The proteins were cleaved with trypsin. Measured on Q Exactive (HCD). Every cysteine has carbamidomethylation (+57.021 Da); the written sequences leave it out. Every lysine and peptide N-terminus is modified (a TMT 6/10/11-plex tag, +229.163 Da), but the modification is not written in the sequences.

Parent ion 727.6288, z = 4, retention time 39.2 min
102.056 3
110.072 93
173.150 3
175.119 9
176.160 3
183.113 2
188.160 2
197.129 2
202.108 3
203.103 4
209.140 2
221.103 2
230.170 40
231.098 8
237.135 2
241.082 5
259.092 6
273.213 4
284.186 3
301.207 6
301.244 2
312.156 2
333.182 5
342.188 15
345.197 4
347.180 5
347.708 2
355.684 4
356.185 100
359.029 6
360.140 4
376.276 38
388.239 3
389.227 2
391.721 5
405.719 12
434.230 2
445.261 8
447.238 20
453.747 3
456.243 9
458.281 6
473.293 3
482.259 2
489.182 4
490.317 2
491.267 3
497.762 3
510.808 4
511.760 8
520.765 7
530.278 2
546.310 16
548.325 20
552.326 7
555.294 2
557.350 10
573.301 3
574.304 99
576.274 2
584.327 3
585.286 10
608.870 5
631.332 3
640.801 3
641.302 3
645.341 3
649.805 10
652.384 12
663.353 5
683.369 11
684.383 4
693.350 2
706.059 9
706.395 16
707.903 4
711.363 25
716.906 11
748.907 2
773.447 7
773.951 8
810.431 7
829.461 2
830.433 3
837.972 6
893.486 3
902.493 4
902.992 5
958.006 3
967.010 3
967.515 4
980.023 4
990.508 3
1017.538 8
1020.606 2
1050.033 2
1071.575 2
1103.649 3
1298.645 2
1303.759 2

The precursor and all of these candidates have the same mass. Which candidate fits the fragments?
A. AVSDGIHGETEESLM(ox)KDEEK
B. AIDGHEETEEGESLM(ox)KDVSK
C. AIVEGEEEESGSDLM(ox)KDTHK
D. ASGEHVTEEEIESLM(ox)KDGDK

D fits best. Matched b and y ions stand at 2 for A, 2 for B, 2 for C and 20 for D.

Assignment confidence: secure
Labelled peaks: 102.056: Imm-E, 110.072: Imm-H, 203.103: int(TE-CO), 209.140: int(HV-CO), 230.170: intact tag, 231.098: int(TE), 237.135: int(HV), 241.082: int(EE-H2O), 259.092: int(EE), 273.213: a1+, 301.207: b1+, 347.180: b5-H2O++, 356.185: b5++, 360.140: int(TEE), 376.276: y1+, 388.239: b2+, 405.719: b6++, 445.261: b3+, 447.238: b7-H2O++, 456.243: b7++, 473.293: y2-H2O+, 489.182: int(TEEE), 510.808: y5++, 511.760: b8-H2O++, 520.765: b8++, 546.310: a4+, 548.325: y3+, 552.326: y6-CH4SO++, 574.304: b4+, 584.327: y6++, 585.286: b9++, 640.801: b10-H2O++, 641.302: b10-H2O++ iso1, 645.341: y4-H2O+, 649.805: b10++, 652.384: y8-CH4SO++, 663.353: y4+, 683.369: a5+, 684.383: y8++, 693.350: b5-H2O+, 711.363: b5+, 716.906: y9-CH4SO++, 748.907: y9++, 810.431: b6+, 990.508: y13-NH3++, 1020.606: y5+, 1103.649: y6-CH4SO+, 1303.759: y8-CH4SO+